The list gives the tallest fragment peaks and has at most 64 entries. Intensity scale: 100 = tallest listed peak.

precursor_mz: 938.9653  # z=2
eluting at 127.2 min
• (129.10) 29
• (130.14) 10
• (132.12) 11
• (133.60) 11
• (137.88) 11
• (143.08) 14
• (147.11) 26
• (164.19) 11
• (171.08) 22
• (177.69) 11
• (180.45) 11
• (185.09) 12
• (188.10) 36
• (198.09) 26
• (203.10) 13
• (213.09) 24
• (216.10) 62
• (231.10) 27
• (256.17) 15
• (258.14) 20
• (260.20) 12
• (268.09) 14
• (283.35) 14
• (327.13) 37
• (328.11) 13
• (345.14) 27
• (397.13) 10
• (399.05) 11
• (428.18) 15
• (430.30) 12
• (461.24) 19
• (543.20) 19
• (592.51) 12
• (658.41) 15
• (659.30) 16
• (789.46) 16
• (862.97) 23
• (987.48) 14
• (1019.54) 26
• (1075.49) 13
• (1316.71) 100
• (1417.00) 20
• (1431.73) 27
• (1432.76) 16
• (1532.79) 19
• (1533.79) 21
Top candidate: NTETDPSLTEMVEVAIK (confidence 99%)
Modified residues: none; Molecular formula: C79H133N19O31S; Precursor error: +1.3 ppm; Explained intensity: 67%; Neutral mass: 1875.916 Da
Peak annotations:
147.11 → y1
260.20 → y2
430.30 → y4
658.41 → y6
789.46 → y7
1019.54 → y9
1316.71 → y12
1431.73 → y13
1532.79 → y14
216.10 → b2
345.14 → b3
129.10 → y1-H2O
198.09 → b2-H2O
327.13 → b3-H2O
328.11 → b3-NH3
428.18 → b4-H2O
543.20 → b5-H2O
188.10 → a2
185.09 → int. PS
203.10 → int. TE-CO
213.09 → int. DP
231.10 → int. TE
659.30 → int. PSLTEM
1533.79 → y14 iso1

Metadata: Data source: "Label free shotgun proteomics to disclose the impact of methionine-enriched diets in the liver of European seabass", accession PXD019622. Species: Dicentrarchus labrax. Recorded for this sample: material: liver; time: 85 days of feeding. Enzymatic digestion was performed using trypsin. Measured on Q Exactive.